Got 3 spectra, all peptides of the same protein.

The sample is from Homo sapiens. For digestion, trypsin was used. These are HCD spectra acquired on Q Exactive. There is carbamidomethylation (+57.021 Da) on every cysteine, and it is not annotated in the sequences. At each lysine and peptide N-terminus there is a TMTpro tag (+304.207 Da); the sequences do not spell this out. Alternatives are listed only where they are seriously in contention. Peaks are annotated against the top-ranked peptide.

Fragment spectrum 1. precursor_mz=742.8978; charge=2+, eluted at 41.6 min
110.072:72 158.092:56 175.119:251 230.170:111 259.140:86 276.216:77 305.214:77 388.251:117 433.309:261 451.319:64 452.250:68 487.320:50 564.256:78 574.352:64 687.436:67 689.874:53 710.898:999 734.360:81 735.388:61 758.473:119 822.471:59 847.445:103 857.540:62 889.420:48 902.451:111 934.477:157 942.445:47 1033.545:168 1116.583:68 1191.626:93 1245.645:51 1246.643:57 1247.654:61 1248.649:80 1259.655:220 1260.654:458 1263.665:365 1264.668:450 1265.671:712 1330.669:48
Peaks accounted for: {"y1 +R": 175.12, "y5": 564.26, "y7 +AV": 734.36, "y8 +I": 847.45, "y9 +S": 934.48, "y10 +V": 1033.55, "b1 +M(ox)": 452.25, "b5": 822.47, "y1-NH3": 158.09, "y2-NH3": 259.14, "b2-CH4SO": 487.32, "b3-CH4SO": 574.35, "b4-CH4SO": 687.44, "b5-CH4SO": 758.47, "b6-CH4SO": 857.54, "b9-H2O": 1191.63, "precursor-CH4SO^2+": 710.90, "whole tag": 305.21}
Top hit: M(ox)VSIAVGCATR
Assignment confidence: near certain

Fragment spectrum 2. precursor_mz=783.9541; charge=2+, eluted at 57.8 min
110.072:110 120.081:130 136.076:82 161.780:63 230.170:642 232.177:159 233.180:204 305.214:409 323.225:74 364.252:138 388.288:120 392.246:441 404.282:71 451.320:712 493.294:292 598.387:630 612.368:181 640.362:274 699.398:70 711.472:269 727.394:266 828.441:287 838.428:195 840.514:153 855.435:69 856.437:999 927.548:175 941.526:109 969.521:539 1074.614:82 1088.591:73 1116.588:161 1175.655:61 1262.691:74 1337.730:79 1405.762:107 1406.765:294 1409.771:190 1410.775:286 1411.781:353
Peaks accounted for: {"y1 +K": 451.32, "y2 +F": 598.39, "y3 +I": 711.47, "y4 +E": 840.51, "y5 +S": 927.55, "y6 +F": 1074.61, "y7 +T": 1175.66, "b1 +S": 392.25, "b2 +T": 493.29, "b3 +F": 640.36, "b4 +S": 727.39, "b5 +E": 856.44, "b6 +I": 969.52, "b7 +F": 1116.59, "b5-H2O": 838.43, "a1": 364.25, "a3": 612.37, "a4": 699.40, "a5": 828.44, "a6": 941.53, "a7": 1088.59, "imm F": 120.08, "whole tag": 305.21}
Top hit: STFSEIFK
Assignment confidence: near certain

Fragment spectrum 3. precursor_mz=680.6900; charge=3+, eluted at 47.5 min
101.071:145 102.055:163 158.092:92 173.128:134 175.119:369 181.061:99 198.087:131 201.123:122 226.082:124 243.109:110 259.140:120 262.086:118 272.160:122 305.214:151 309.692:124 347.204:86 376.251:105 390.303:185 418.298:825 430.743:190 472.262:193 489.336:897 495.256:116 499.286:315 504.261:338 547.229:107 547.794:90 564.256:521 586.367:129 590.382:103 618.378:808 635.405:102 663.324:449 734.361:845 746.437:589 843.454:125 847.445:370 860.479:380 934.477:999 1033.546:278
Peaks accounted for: {"y1 +R": 175.12, "y3 +AT": 347.20, "y5 +GC": 564.26, "y6 +V": 663.32, "y7 +A": 734.36, "y8 +I": 847.45, "y9 +S": 934.48, "y10 +V": 1033.55, "b1 +I": 418.30, "b2 +A": 489.34, "b3 +E": 618.38, "b4 +Q": 746.44, "b5 +N": 860.48, "y1-NH3": 158.09, "y2-NH3": 259.14, "y5-NH3": 547.23, "b5-NH3": 843.45, "a1": 390.30, "a3": 590.38, "internal SI-CO": 173.13, "internal SI": 201.12, "internal QN": 243.11, "internal NM(ox)": 262.09, "internal SIA": 272.16, "imm Q": 101.07, "imm E": 102.06, "whole tag": 305.21}
Top hit: IAEQNM(ox)VSIAVGCATR
Assignment confidence: near certain

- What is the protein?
  Transketolase (TKT, P29401).

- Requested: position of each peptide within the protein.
  STFSEIFK (345-352), IAEQNMVSIAVGCATR (364-379), MVSIAVGCATR (369-379).

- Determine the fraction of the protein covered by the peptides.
  24/623 residues (4%).